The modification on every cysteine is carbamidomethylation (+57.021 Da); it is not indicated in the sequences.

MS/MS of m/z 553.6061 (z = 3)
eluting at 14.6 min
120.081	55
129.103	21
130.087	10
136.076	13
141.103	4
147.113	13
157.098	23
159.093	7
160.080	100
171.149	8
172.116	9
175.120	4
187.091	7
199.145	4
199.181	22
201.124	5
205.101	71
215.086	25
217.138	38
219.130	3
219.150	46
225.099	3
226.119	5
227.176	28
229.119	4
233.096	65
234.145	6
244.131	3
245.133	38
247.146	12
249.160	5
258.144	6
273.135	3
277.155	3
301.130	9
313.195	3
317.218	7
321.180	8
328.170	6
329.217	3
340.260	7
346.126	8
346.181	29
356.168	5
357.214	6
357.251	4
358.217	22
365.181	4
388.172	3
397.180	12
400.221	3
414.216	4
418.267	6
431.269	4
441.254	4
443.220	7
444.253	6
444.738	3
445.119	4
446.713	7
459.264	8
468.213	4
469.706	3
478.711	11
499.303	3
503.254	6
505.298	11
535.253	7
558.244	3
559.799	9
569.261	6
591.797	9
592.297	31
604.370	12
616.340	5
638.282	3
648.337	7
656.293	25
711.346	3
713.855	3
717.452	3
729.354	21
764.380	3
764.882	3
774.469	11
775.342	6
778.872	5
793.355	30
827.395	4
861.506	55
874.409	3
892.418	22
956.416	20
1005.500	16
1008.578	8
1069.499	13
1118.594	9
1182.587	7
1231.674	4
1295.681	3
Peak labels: 129.103 y1-H2O, 130.087 y1-NH3, 136.076 imm(Y), 147.113 y1, 205.101 a2, 215.086 b2-H2O, 233.096 b2, 234.145 y2, 321.180 y3, 328.170 int(TML-H2O), 340.260 int(LLL), 346.126 b3-H2O, 346.181 int(TML), 358.217 int(MLL), 365.181 y7-CH4SO²⁺, 388.172 y7-H2O²⁺, 397.180 y7²⁺, 414.216 int(LYH), 446.713 y8-CH4SO²⁺, 459.264 int(TMLL), 468.213 y4, 469.706 y8-H2O²⁺, 478.711 y8²⁺, 503.254 y9-CH4SO²⁺, 535.253 y9²⁺, 559.799 y10-CH4SO²⁺, 569.261 y5, 591.797 y10²⁺, 592.297 y6-CH4SO, 616.340 y11-CH4SO²⁺, 638.282 y6-H2O, 648.337 y11²⁺, 656.293 y6, 713.855 y12²⁺, 729.354 y7-CH4SO, 764.380 y13²⁺, 764.882 y13²⁺ isotope, 775.342 y7-H2O, 793.355 y7, 892.418 y8-CH4SO, 956.416 y8, 1005.500 y9-CH4SO, 1069.499 y9, 1118.594 y10-CH4SO, 1182.587 y10, 1231.674 y11-CH4SO, 1295.681 y11
Best match: MTMLLLYHSTM(ox)SSK (90%)
PTMs: oxidation on M11
Elemental formula: C71H119N17O22S3
Precursor mass error: +5.2 ppm
Intensity explained: 49%

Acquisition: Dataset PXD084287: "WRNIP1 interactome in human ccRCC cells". The sample was taken from Homo sapiens. Sample conditions: strain: 786-O; material: cell lysate immunoprecipitate; health: clear cell renal cell carcinoma; treatment: MG132; time: 6 h; extract: anti-WRNIP1 immunoprecipitation. The protease here was trypsin. Spectra were recorded on Q Exactive HF using HCD fragmentation.